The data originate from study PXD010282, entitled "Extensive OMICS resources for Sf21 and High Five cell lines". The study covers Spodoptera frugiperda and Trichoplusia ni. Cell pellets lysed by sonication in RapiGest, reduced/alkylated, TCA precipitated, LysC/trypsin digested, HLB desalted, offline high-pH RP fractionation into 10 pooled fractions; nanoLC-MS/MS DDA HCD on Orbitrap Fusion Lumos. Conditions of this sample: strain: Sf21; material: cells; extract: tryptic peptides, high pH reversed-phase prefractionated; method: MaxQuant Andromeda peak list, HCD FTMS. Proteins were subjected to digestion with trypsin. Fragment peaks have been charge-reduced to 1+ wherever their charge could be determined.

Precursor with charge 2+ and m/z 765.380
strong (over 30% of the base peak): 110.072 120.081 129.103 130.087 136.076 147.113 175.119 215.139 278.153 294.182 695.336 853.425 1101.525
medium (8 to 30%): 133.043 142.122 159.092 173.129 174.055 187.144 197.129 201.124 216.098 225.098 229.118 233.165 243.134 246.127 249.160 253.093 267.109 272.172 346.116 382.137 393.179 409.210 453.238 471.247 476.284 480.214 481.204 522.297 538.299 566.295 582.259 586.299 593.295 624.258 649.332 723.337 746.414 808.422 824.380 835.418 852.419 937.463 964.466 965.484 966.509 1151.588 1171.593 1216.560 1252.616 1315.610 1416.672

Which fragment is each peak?
147.11 (y1 +K); 278.15 (y2 +M); 393.18 (y3 +D); 480.21 (y4 +S); 593.30 (y5 +L); 835.42 (y7 +LE); 964.47 (y8 +E); 1101.53 (y9 +H); 1216.56 (y10 +D); 1315.61 (y11 +V); 1416.67 (y12 +T); 215.14 (b2 +LT); 566.30 (b5 +VDH); 695.34 (b6 +E); 808.42 (b7 +L); 937.46 (b8 +E); 1252.62 (b11 +LSD); 129.10 (y1-H2O); 130.09 (y1-NH3); 409.21 (y7-H2O++); 197.13 (b2-H2O); 187.14 (a2); 538.30 (a5); 173.13 (int. TV-CO); 201.12 (int. TV); 225.10 (int. DH-CO); 243.13 (int. EL); 253.09 (int. DH); 267.11 (int. HE); 382.14 (int. DHE); 481.20 (int. VDHE); 110.07 (imm(H))

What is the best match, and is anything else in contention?
LTVDHELELSDMK
Probability correct: 99%

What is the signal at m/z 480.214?
That peak, m/z 480.214, is y4: the last 4 residues (SDMK), charge 1+.

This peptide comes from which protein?
RB1-inducible coiled-coil protein 1 (SFRICE_006924, A0A2H1WST9, Spodoptera frugiperda), residues 809 to 821; the same sequence is also encoded elsewhere (other genes: 2).

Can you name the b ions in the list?
b2, b5, b6, b7, b8 and b11.